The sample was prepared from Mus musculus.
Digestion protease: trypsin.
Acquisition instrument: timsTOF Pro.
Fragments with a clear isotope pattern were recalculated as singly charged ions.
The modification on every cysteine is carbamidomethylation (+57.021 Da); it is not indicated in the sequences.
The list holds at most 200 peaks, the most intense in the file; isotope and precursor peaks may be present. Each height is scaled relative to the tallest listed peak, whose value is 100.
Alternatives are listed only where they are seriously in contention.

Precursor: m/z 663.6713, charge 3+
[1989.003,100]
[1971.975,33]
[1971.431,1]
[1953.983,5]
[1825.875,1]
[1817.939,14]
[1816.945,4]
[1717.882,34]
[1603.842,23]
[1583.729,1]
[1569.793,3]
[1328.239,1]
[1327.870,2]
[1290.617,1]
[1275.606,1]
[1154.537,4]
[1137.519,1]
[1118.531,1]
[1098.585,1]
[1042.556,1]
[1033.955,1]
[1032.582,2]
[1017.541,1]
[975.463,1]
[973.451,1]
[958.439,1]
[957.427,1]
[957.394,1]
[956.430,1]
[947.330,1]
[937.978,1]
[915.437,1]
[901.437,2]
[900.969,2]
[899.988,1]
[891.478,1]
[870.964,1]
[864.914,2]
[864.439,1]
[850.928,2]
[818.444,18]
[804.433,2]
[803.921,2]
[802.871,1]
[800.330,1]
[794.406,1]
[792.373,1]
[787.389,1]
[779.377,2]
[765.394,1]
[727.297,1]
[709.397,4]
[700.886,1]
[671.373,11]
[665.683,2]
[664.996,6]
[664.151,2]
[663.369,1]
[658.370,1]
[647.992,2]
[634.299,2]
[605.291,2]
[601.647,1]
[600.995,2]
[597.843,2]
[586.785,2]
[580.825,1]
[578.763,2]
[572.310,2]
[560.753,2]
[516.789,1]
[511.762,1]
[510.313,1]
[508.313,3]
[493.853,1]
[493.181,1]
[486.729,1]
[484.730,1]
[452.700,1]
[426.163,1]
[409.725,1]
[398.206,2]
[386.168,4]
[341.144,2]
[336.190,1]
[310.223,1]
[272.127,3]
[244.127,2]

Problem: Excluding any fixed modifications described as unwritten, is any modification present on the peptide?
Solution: Yes. To report: hydroxyisobutyrylation on K10.

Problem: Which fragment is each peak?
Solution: a3+ 244.127, b3+ 272.127, y5++ 336.190, b4+ 386.168, y6++ 409.725, b5-NH3+ 426.163, y4+ 508.313, y7++ 516.789, y8-NH3++ 572.310, y8++ 580.825, y5+ 671.373, y10-NH3++ 700.886, y10++ 709.397, y11-NH3++ 765.394, y6+ 818.444, y13-NH3++ 850.928, y14-H2O++ 899.988, b9+ 957.427, y7+ 1032.582, b10-NH3+ 1154.537, y12+ 1603.842, y13+ 1717.882, y14+ 1816.945, b15-NH3+ 1825.875, p+ 1989.003

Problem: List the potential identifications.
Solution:
  GDVNGEKEQK(hib)FYTFLK, 0.90